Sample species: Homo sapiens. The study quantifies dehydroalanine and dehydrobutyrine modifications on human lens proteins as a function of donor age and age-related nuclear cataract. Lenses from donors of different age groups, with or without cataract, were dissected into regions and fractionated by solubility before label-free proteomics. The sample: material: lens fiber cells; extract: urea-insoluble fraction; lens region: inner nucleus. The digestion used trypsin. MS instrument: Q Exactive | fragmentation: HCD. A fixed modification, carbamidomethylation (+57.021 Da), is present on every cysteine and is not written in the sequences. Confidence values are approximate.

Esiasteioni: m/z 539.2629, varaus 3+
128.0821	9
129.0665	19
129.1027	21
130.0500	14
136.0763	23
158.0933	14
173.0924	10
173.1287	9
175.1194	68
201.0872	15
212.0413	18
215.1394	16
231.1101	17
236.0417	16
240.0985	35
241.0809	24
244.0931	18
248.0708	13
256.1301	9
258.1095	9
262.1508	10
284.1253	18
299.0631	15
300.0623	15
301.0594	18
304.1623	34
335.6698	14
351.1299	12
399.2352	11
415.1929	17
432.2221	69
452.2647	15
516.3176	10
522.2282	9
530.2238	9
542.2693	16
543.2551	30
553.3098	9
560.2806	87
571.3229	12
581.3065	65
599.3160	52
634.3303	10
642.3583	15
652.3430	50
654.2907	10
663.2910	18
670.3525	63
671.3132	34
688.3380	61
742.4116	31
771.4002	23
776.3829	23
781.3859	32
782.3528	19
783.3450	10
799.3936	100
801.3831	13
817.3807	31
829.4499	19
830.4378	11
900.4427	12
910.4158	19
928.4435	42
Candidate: EIRAEAEQ[+0.9840]QQQER (prob. 99%)
Formula: C64H106N22O27
Mass error: +4.4 ppm
Bonds covered: 9 of 12
Taxon: Homo sapiens
Residues whose order the peaks leave open: E1-R3, A4-E5
Assigned peaks: 158.09 [y1-NH3], 173.09 [internal AE-CO], 175.12 [y1], 201.09 [internal AE], 215.14 [a2], 258.11 [internal Q[+0.9840]Q], 304.16 [y2], 335.67 [y5-H2O++], 399.24 [b3], 415.19 [y3-NH3], 432.22 [y3], 452.26 [b4-H2O], 542.27 [y4-H2O], 543.26 [y4-NH3], 560.28 [y4], 571.32 [a5], 581.31 [b5-H2O], 599.32 [b5], 642.36 [a6], 652.34 [b6-H2O], 670.35 [b6], 671.31 [y5-NH3], 688.34 [y5], 771.40 [a7], 781.39 [b7-H2O], 799.39 [b7], 817.38 [y6], 900.44 [a8], 928.44 [b8]